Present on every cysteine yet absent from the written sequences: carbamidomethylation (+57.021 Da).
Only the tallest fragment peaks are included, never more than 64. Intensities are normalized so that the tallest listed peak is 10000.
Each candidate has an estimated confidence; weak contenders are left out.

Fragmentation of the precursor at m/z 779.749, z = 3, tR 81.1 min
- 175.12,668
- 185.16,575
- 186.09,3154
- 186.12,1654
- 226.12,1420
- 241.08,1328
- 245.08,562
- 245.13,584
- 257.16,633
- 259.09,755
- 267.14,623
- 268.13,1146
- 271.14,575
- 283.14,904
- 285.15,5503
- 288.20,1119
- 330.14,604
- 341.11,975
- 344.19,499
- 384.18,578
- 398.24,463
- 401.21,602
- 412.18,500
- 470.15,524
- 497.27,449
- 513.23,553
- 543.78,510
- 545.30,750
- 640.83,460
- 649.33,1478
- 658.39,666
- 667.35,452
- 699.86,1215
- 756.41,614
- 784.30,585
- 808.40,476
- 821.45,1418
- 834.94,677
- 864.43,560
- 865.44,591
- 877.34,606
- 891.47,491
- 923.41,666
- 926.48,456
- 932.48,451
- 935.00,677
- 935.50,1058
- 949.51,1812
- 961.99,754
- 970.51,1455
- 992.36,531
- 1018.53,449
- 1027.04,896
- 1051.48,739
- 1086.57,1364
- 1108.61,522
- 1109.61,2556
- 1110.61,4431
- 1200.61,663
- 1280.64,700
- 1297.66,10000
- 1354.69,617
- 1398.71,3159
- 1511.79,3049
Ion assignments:
mz,ion
175.12,y1
186.09,b2
257.16,a3
267.14,b3-H2O
268.13,b3-NH3
271.14,internal NGV
285.15,b3
288.20,y2
330.14,internal ASNG
398.24,b4
543.78,y8^2
545.30,y4
640.83,y10-NH3^2
649.33,y10^2
658.39,y5
699.86,y11^2
821.45,y6
891.47,y15^2
932.48,y7-NH3
949.51,y7
961.99,y17-NH3^2
970.51,y17^2
1018.53,y18-NH3^2
1027.04,y18^2
1086.57,y8
1200.61,y9
1280.64,y10-NH3
1297.66,y10
1398.71,y11
1511.79,y12
Top hit: NAVIASNGVLTPNHQYIQELR
Confidence in the match: 99%
Modified residues: none; Molecular formula: C102H165N31O32; Calculated mass: 2336.2237 Da; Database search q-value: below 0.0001; Organism: Mytilus edulis; Precursor neutral mass: 2336.225 Da; Order not shown by the fragments: N1-A2, A5-S6, N7-V9, Q18-E19

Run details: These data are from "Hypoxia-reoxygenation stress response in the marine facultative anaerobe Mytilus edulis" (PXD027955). The sample originates from Mytilus edulis. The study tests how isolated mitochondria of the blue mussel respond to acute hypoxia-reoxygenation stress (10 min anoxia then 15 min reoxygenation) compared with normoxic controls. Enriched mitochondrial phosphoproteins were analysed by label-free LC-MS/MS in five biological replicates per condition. Sample conditions: material: digestive gland mitochondria; extract: phosphoprotein enrichment; treatment: hypoxia-reoxygenation (10 min anoxia, 15 min reoxygenation). The peptides come from proteins digested with trypsin. Data were collected on Q Exactive.